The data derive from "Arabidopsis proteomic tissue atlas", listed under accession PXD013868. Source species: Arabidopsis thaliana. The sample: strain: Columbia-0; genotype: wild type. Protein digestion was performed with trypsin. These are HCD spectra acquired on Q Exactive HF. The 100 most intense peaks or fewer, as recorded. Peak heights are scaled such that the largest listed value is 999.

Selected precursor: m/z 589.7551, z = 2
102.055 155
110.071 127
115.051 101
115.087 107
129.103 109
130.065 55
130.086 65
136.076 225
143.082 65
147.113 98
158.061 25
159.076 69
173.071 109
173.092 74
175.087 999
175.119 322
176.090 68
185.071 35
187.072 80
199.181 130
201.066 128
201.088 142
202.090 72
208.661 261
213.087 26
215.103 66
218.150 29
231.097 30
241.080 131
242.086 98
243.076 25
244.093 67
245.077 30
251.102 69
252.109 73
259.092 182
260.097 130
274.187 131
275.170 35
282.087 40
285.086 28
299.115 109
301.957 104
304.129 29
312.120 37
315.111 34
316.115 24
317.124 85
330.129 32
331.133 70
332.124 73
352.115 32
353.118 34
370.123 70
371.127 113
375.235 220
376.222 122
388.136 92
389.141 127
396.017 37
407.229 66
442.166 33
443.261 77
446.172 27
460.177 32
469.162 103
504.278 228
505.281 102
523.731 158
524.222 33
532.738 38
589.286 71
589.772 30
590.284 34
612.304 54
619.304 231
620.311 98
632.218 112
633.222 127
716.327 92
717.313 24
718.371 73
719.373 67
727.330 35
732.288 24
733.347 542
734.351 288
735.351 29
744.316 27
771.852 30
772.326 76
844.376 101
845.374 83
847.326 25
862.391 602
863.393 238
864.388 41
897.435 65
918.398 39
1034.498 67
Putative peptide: GGW[Oxidation]ENDETVR
Probability: 90%
Also possible: none found
Elemental formula: C48H71N15O20 | Calculated monoisotopic mass: 1177.5000 Da | Share of listed intensity explained: 38% | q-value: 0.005 | Order taken from the database: none
Matched peaks:
175.119,y1
274.187,y2
375.235,y3
504.278,y4
619.304,y5
733.347,y6
862.391,y7
532.738,y8++
115.051,b2
317.124,b3
446.172,b4
716.327,y6-NH3
844.376,y7-H2O
523.731,y8-H2O++
524.222,y8-NH3++
299.115,b3-H2O
102.055,imm(E)
505.281,y4 isotope
620.311,y5 isotope
734.351,y6 isotope
735.351,y6 2nd isotope
845.374,y7-H2O isotope
863.393,y7 isotope